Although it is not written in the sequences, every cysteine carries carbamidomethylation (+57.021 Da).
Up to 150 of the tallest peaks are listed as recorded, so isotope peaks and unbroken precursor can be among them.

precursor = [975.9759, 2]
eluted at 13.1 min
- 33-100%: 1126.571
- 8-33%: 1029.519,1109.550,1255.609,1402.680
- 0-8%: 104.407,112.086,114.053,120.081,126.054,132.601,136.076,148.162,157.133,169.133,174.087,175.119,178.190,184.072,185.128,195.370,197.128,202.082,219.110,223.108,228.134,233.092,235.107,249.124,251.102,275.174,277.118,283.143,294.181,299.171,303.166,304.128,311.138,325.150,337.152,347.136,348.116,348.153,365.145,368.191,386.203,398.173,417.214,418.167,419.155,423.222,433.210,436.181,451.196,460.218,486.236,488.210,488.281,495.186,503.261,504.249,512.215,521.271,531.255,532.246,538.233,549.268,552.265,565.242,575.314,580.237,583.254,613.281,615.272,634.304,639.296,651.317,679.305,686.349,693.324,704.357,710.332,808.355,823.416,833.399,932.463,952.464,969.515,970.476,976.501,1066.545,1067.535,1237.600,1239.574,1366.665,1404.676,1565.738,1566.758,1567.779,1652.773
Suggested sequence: ALNSYFEPPVEESALER - very high
Explained intensity: 83%
Cleavages seen: 13 of 16
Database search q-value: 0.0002
Order not shown by the fragments: A1-L2, A14-E16
Peaks accounted for: y10+ (1126.571) | y12+ (1402.680) | y11+ (1255.609) | y9+ (1029.519) | y10-NH3+ (1109.550) | y5+ (575.314) | y6+ (704.357) | b2+ (185.128) | NSY internal (365.145) | b4-H2O+ (368.191) | immonium Y (136.076) | a2+ (157.133) | y1+ (175.119) | y11-H2O+ (1237.600) | y7+ (833.399) | b3+ (299.171) | NS internal (202.082) | b4+ (386.203) | NS-H2O internal (184.072) | immonium F (120.081) | FE internal (277.118) | NSY-H2O internal (347.136) | EPPV internal (423.222) | y8+ (932.463) | PPVEE internal (552.265) | y14+ (1652.773) | y13+ (1565.738) | LN internal (228.134) | SY internal (251.102) | YF-CO internal (283.143) | YF internal (311.138) | b5-H2O+ (531.255) | a5+ (521.271) | y4+ (488.281) | PV-CO internal (169.133) | PV internal (197.128) | PPV internal (294.181) | SY-CO internal (223.108) | SYF internal (398.173) | NSYF internal (512.215) | NS-CO internal (174.087) | y12-NH3++ (693.324) | b7-NH3+ (808.355) | b5+ (549.268) | PPVEES internal (639.296) | y6-H2O+ (686.349) | b6-NH3+ (679.305) | PVEESA internal (613.281) | FE-CO internal (249.124) | SY-H2O internal (233.092) | immonium R-NH3 (112.086)

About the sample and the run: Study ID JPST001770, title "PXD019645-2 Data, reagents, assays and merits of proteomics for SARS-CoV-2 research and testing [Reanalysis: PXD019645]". The protease used was trypsin. Analysis was carried out on Orbitrap Fusion Lumos.